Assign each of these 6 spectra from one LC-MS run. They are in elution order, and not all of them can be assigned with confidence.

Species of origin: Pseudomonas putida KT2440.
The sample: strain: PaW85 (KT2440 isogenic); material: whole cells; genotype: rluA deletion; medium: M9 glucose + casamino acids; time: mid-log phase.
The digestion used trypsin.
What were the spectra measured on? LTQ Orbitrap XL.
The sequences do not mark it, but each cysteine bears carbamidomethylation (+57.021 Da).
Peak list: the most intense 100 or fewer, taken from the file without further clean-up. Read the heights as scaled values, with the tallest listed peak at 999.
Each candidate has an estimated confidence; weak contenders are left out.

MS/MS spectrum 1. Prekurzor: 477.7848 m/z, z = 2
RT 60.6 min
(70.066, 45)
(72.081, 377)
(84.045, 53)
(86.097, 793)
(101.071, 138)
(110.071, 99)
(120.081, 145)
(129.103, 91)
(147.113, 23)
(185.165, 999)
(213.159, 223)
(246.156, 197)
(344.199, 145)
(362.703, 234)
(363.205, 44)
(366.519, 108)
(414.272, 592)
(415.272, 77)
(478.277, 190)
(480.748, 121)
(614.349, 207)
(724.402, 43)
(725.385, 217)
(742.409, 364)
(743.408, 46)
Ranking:
1. LVQAEPGLK - fairly high
Formula: C43H75N11O13; Order not fixed by the main ion series: L1-V2, A4-E5, P6-L8
Peak assignments: 185.165: a2 | 86.097: immonium L/I | 414.272: y4 | 72.081: immonium V | 742.409: y7 | 362.703: y7-H2O^2 | 213.159: b2 | 725.385: y7-NH3 | 614.349: y6 | 101.071: immonium Q | 129.103: y1-H2O | 415.272: y4+i | 84.045: immonium E-H2O | 743.408: y7+i | 70.066: immonium P | 363.205: y7-H2O^2+i | 724.402: y7-H2O | 147.113: y1

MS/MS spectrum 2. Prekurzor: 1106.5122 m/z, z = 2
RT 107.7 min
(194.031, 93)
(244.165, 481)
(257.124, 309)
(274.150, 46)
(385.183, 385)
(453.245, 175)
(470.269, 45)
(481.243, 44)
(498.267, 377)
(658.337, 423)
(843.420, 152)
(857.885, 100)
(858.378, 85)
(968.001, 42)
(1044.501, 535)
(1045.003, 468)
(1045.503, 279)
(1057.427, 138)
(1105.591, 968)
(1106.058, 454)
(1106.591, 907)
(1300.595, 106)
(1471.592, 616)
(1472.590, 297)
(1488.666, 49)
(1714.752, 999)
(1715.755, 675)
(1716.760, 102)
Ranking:
1. AGQQLPEGMGVDADGQPTTDPK - fairly high
Formula: C91H146N26O36S; Order not fixed by the main ion series: A1-Q3, P6-E7, G8-M9, G10-D14, G15-Q16, P17-D20, P21-K22
Peak assignments: 1714.752: y17 | 1715.755: y17+i | 244.165: y2 | 658.337: y6 | 385.183: b4 | 498.267: b5 | 257.124: b3 | 843.420: y8 | 1300.595: y13 | 1716.760: y17+2i | 857.885: y17^2 | 1488.666: y15 | 470.269: a5 | 481.243: b5-NH3

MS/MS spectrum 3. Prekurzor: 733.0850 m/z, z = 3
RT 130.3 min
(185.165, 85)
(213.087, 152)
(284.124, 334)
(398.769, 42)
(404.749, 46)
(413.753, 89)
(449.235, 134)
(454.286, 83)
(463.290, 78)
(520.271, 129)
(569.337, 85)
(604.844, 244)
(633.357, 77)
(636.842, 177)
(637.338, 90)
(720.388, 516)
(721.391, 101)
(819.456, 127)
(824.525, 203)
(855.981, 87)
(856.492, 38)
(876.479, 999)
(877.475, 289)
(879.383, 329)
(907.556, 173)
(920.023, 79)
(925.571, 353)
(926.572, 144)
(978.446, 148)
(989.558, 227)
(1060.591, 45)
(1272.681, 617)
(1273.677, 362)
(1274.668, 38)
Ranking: unidentified

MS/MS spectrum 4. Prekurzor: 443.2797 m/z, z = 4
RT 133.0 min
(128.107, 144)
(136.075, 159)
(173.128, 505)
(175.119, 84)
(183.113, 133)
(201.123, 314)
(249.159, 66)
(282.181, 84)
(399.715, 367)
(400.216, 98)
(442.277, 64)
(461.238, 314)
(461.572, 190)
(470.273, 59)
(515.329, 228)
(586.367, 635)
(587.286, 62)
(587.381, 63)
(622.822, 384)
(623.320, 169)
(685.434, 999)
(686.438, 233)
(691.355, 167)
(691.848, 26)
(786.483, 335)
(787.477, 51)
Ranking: unassigned

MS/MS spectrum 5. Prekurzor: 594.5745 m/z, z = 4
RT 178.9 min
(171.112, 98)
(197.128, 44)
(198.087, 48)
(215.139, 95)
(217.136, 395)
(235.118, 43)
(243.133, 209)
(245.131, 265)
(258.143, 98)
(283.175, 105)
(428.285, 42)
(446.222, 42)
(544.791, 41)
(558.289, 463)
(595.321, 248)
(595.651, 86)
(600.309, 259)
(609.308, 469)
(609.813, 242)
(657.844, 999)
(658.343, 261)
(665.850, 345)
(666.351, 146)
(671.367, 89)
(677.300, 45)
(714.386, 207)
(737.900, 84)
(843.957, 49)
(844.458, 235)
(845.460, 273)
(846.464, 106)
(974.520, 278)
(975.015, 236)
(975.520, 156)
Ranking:
1. LGSAVNFEDRIGFGLKLPGEQK - fairly high
Formula: C107H171N29O32; Order not fixed by the main ion series: L1-G2, A4-V5, N6-F7, E8-K16, P18-K22
Peak assignments: 558.289: y5 | 974.520: y17^2 | 975.015: y17^2+i | 975.520: y17^2+2i | 171.112: b2 | 258.143: b3 | 671.367: y6 | 843.957: y15^2

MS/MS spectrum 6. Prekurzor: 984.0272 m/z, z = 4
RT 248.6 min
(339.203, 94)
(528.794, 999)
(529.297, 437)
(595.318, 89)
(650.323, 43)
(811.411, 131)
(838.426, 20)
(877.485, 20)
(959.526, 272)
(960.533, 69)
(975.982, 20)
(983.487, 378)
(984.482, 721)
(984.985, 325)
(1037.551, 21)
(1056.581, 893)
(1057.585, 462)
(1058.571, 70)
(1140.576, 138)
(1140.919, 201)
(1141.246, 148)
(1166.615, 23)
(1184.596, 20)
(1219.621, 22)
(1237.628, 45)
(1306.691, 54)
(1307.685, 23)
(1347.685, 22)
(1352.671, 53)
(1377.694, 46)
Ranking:
1. ALPIQQQPTYPDAAHLLKVEQTLASYPPLVFAGEAR - low
Peak assignments: 528.794: y10^2 | 1056.581: y10 | 1057.585: y10+i | 529.297: y10^2+i | 959.526: y9 | 339.203: int(PIQ) | 595.318: int(PIQQQ) | 960.533: y9+i | 1352.671: b12 | 650.323: y6